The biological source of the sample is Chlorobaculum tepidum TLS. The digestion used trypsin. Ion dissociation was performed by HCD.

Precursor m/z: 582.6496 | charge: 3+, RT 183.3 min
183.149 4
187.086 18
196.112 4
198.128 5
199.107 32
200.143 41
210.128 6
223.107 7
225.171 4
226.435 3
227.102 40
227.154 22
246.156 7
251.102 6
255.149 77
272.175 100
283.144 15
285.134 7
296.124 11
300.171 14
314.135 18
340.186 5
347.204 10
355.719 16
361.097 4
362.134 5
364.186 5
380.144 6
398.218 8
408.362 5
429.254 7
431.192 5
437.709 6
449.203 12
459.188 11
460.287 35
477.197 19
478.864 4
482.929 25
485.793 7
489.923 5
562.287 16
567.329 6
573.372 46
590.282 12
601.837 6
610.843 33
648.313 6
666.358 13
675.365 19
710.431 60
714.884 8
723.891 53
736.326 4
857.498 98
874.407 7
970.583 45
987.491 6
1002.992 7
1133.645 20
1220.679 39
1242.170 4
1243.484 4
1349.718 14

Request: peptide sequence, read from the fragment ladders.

Precursor m/z = 582.6496, charge = 3+, neutral mass = 1744.927 Da.

y series read C-terminus first; origin at water plus a proton (19.018):
y2 246.156: +227.138 = a gap, perhaps A + R, or L/I + N, or Q + V
y3 347.204: +101.048 = T
y4 460.287: +113.083 = L/I
y5 573.372: +113.085 = L/I
y6 710.431: +137.059 = H
y7 857.498: +147.067 = F
y8 970.583: +113.085 = L/I
y9 1133.645: +163.062 = Y
y10 1220.679: +87.034 = S
y11 1349.718: +129.039 = E
Gap between the last y ion and the whole peptide (MH+): 396.22 = a stretch that the mass alone does not identify

Sequence with mass gaps: <396.22>ESYLFHLLT<227.138>. L = Leu or Ile.

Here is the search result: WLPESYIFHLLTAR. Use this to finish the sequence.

- WLP: calculated 396.216, observed 396.22
- AR: calculated 227.138, observed 227.138
The whole peptide comes to 1744.930 Da, against 1744.927 measured.

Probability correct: 0.99
Ions assigned:
199.107 PE-CO internal
223.107 SY-CO internal
227.102 PE internal
246.156 y2+
251.102 SY internal
272.175 a2+
285.134 FH internal
296.124 PES-H2O internal
300.171 b2+
314.135 PES internal
340.186 LPE internal
347.204 y3+
355.719 y6++
362.134 ESY-H2O internal
364.186 SYI internal
380.144 ESY internal
398.218 IFH internal
429.254 y7++
460.287 y4+
477.197 PESY internal
482.929 y12+++
485.793 y8++
567.329 y9++
573.372 y5+
590.282 PESYI internal
601.837 y10-H2O++
610.843 y10++
666.358 y11-H2O++
675.365 y11++
710.431 y6+
714.884 y12-H2O++
723.891 y12++
857.498 y7+
970.583 y8+
1133.645 y9+
1220.679 y10+
1349.718 y11+